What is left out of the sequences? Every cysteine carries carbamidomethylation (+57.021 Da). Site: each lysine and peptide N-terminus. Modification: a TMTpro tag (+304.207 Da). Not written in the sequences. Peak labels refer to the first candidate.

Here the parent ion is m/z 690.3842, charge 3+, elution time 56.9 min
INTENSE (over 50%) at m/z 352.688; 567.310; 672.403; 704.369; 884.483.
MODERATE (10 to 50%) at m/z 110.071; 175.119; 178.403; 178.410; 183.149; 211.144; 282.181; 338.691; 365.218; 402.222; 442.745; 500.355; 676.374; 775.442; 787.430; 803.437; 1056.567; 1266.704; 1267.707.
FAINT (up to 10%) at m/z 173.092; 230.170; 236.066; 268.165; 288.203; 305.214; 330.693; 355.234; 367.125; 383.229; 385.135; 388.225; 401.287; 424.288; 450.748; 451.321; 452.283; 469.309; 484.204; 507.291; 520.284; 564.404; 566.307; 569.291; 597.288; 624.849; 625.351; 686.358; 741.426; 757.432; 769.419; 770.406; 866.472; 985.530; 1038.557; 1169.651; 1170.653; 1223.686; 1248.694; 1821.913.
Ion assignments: y(1) +R at 175.12; y(2) +I at 288.20; y(3) +L at 401.29; y(4) +V at 500.36; y(6) +GD at 672.40; y(7) +N[+0.9840] at 787.43; y(8) +P at 884.48; y(8) 2+ at 442.75; y(9) +T at 985.53; y(10) +A at 1056.57; y(11) +L at 1169.65; y(12) +P at 1266.70; b(1) +F at 452.28; b(2) +D at 567.31; b(3) +H at 704.37; b(3) 2+ at 352.69; b(4) +V at 803.44; b(4) 2+ at 402.22; b(5) 2+ +P at 450.75; b(6) 2+ +L at 507.29; y(7)-H2O at 769.42; y(7)-NH3 at 770.41; y(8)-H2O at 866.47; y(10)-H2O at 1038.56; y(12)-H2O at 1248.69; y(12)-H2O 2+ at 624.85; b(3)-H2O at 686.36; a(1) at 424.29; a(3) at 676.37; a(4) at 775.44; internal-AT at 173.09; internal-PL-CO at 183.15; internal-PL at 211.14; internal-PLA at 282.18; internal-PLAT at 383.23; internal-PN[+0.9840]GD at 385.14; internal-PN[+0.9840]GDV at 484.20; internal-PN[+0.9840]GDVL at 597.29; imm(H) at 110.07; whole tag at 305.21; y(12)-H2O 2+ 13C at 625.35; y(11) 13C at 1170.65; y(12) 13C at 1267.71
Call: FDHVPLATPN[+0.9840]GDVLIR (99%)
Modified residues: deamidation on N10
Elemental formula: C88[13C]7H150N22[15N]2O27
Monoisotopic mass: 2068.1278 Da
Error: +1.4 ppm
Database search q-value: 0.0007
Species: Homo sapiens

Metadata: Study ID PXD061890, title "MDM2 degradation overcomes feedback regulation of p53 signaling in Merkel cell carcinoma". The specimen is from Homo sapiens. Proteolysis was carried out with trypsin. Run on Orbitrap Fusion Lumos, fragmented with HCD.